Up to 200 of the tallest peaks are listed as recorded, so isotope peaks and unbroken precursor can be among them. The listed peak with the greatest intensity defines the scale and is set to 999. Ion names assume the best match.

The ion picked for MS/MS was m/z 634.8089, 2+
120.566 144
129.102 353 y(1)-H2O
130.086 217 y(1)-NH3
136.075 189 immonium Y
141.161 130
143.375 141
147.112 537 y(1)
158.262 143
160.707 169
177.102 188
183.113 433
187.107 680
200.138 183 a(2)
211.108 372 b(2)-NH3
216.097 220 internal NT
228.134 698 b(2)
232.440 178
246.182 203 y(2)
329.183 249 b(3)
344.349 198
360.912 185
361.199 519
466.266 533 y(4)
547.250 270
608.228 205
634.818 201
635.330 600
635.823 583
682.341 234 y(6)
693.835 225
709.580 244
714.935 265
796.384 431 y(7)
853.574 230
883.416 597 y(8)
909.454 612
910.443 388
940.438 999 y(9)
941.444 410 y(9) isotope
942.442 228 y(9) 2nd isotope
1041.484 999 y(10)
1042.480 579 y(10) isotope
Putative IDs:
1. LNTGSNTDGYVK	very high
Modifications: none | Formula: C53H85N15O21 | Theoretical neutral mass: 1267.6044 Da | Matched intensity: 54% | Backbone bonds with an ion: 8 of 11 | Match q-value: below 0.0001 | Protein match: Hypothetical lipoprotein (Fjoh_3186, A5FF13) | Position in protein: 193-204 | Organism: Flavobacterium johnsoniae | Observed mass: 1267.603 Da | Order taken from the database: L1-N2, T7-D8, G9-Y10

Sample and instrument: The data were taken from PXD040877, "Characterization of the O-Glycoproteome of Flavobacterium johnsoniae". The sample originates from Flavobacterium johnsoniae UW101. Recorded for this sample: strain: UW101; extract: SDS-PAGE gel bands, trypsin digest. The sample was digested using trypsin. Note that the instrument was Orbitrap Fusion Lumos.